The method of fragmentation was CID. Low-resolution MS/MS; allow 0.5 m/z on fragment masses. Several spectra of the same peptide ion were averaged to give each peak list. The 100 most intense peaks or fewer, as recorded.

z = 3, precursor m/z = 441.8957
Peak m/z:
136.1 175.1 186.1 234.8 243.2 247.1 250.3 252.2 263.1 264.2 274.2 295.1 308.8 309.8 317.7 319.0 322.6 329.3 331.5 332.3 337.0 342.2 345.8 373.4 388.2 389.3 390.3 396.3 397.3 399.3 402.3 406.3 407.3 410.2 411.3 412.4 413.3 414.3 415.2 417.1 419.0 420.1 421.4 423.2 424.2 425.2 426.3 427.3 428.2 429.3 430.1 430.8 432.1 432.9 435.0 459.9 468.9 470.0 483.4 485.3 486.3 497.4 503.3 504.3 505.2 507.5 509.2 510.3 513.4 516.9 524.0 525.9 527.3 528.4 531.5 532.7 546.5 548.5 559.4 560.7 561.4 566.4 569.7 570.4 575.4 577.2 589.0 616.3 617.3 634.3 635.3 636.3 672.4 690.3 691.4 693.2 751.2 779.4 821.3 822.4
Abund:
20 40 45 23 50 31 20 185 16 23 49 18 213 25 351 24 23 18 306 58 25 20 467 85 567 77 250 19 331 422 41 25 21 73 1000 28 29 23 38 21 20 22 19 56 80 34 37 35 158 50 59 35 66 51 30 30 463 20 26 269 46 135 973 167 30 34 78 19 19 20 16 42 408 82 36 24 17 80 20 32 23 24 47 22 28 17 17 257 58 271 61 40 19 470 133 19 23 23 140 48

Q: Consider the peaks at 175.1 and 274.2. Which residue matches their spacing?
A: The gap amounts to 99.1; the matching residue is valine (V) at residue mass 99.1.

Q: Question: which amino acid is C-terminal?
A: The residue is arginine (R).

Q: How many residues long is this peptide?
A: Residue count: 12.

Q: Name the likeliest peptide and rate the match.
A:
1. GKIEVYMDGGVR: 0.99

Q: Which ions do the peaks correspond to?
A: 175.1 [y1]; 186.1 [b2]; 252.2 [y5 2+]; 274.2 [y2]; 308.8 [y6-H2O 2+]; 317.7 [y6 2+]; 345.8 [b6 2+]; 388.2 [y4]; 389.3 [y4 iso1]; 390.3 [y7-H2O 2+]; 399.3 [y7 2+]; 410.2 [b4-H2O]; 411.3 [b7 2+]; 428.2 [b4]; 429.3 [b4 iso1]; 468.9 [b8 2+]; 485.3 [y5-H2O]; 497.4 [b9 2+]; 503.3 [y5]; 504.3 [y5 iso1]; 527.3 [b5]; 528.4 [b5 iso1]; 616.3 [y6-H2O]; 617.3 [y6-H2O iso1]; 634.3 [y6]; 635.3 [y6 iso1]; 690.3 [b6]; 691.4 [b6 iso1]; 821.3 [b7]; 822.4 [b7 iso1]

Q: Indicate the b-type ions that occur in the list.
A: b2, b4, b5, b6, b7, b8 and b9.